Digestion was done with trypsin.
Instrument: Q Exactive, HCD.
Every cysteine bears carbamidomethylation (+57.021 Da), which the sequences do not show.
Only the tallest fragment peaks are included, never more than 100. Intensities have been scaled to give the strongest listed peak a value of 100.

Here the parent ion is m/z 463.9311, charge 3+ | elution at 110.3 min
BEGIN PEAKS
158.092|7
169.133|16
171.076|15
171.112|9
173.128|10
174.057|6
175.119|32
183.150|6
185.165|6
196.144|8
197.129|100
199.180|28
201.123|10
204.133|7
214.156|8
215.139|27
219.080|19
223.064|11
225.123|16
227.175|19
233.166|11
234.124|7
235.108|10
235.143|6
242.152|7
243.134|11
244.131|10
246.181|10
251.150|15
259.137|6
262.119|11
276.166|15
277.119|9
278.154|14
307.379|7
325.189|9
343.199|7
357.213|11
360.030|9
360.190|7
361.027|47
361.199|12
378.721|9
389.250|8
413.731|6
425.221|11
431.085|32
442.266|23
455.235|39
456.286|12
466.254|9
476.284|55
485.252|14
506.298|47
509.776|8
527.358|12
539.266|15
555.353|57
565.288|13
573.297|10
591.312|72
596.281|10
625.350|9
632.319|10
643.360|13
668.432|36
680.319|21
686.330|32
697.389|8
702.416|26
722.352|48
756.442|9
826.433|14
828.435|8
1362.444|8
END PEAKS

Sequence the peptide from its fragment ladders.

The precursor sits at m/z 463.9311 with charge 3+, so the neutral mass is 1388.771 Da.

Reading from the C-terminal end, the y series starts at water plus a proton (19.018):
y1 175.119: +156.101 = R
y2 276.166: +101.047 = T
y3 389.250: +113.084 = L/I
y4 476.284: +87.034 = S
y5 591.312: +115.028 = D
y6 722.352: +131.040 = M
Last y ion to MH+: 667.43 = an unresolved gap

b ladder from the N-terminus, baseline proton = 1.007:
b2 244.131: +243.124 = a mass that would fit D + K, or R + S
b3 343.199: +99.068 = V
b4 442.266: +99.067 = V
b5 555.353: +113.087 = L/I
b6 668.432: +113.079 = L/I

Result: <gap 243.124>VVLLMDSLTR, incomplete where a mass is shown. Leu and Ile weigh the same, so both are written L.

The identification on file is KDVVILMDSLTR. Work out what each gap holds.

KD accounts for the 243.124 gap (calc. 243.122).
Its calculated mass is 1388.770 Da, and the precursor gives 1388.771.

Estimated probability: 99%
Fragment annotation:
158.09 y1-NH3+
175.12 y1+
244.13 b2+
259.14 y2-NH3+
276.17 y2+
325.19 b3-H2O+
343.20 b3+
389.25 y3+
442.27 b4+
466.25 y8-NH3++
476.28 y4+
527.36 a5+
555.35 b5+
573.30 y5-H2O+
591.31 y5+
668.43 b6+
722.35 y6+